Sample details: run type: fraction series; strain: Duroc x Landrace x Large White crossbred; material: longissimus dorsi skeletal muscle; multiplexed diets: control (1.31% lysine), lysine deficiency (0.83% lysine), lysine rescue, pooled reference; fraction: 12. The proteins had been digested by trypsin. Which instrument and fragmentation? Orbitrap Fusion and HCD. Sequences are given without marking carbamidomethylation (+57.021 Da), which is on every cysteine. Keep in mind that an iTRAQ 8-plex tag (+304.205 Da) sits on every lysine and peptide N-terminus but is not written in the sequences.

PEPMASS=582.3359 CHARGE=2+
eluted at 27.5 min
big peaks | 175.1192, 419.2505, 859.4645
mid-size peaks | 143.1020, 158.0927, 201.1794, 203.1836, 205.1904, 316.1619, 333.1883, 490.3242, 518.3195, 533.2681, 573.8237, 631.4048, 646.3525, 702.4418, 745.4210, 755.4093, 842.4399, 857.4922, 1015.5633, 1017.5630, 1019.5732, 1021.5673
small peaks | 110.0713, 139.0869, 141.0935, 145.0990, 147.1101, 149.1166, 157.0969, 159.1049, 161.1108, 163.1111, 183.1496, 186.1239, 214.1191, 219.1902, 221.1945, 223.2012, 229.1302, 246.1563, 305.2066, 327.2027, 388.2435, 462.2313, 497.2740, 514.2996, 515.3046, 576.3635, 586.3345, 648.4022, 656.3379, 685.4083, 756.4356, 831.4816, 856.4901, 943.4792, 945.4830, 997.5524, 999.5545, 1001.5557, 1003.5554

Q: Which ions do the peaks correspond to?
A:
y1-NH3	158.0927
y1	175.1192
y2-NH3	229.1302
y2	246.1563
y3-NH3	316.1619
y3	333.1883
y4	462.2313
a2	490.3242
b2	518.3195
y5	533.2681
prec-NH3++	573.8237
b3	631.4048
y6	646.3525
b4	702.4418
y7	745.4210
b5	831.4816

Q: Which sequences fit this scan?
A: NVLAESAR
Estimated confidence: confident

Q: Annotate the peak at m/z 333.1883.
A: The peak at m/z 333.1883 belongs to y3, i.e. the last 3 residues (SAR), charge 1+.

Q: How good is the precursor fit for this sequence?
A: Taking 582.3379 as the calculated m/z, the error equals -3.5 ppm.

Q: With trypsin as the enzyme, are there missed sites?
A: No missed sites.

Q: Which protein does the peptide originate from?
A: DJ-1/PfpI domain-containing protein (A0A8D0VPR7), residues 398 to 405 (shared; other genes: 6).